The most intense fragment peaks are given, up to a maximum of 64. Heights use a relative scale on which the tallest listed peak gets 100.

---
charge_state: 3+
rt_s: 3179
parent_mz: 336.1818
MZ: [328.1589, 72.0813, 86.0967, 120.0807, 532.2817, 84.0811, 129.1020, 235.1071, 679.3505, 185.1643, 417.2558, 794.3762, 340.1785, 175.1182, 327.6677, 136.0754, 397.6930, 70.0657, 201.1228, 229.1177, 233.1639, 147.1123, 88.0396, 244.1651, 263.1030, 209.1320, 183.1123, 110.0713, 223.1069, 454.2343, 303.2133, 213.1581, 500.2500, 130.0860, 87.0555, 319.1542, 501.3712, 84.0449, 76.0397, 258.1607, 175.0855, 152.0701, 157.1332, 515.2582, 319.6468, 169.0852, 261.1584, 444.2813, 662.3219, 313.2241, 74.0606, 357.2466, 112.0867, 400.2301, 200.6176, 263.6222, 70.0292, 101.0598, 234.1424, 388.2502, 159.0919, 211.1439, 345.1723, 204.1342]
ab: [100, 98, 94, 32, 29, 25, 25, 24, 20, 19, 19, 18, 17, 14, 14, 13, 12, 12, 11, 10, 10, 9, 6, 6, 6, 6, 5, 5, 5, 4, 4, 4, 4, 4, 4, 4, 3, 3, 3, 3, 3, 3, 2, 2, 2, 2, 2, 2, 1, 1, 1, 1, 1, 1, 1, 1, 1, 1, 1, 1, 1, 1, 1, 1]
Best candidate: VLDFDNKR (prob. 99%)
Calculated mass: 1005.5243 Da
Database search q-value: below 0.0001
Organism: Saccharomyces cerevisiae
Marked peaks:
72.0813  imm(V)
84.0811  imm(K-NH3)
86.0967  imm(L/I)
87.0555  imm(N)
88.0396  imm(D)
112.0867  imm(R-NH3)
120.0807  imm(F)
175.1182  y1+
185.1643  a2+
200.6176  y3-NH3++
201.1228  int LD-CO
209.1320  y3++
213.1581  b2+
229.1177  int LD
235.1071  int DF-CO
263.1030  int DF
303.2133  y2+
340.1785  y5++
397.6930  y6++
400.2301  y3-NH3+
417.2558  y3+
454.2343  y7++
515.2582  y4-NH3+
532.2817  y4+
662.3219  y5-NH3+
679.3505  y5+
794.3762  y6+

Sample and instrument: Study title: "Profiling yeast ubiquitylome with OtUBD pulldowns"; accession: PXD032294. This sample is of Saccharomyces cerevisiae origin. Conditions of this sample: material: whole cell lysate, affinity pulldown eluate; medium: YPD; time: mid-exponential phase. Peptides were generated by digestion with trypsin. Spectrometer: Q Exactive.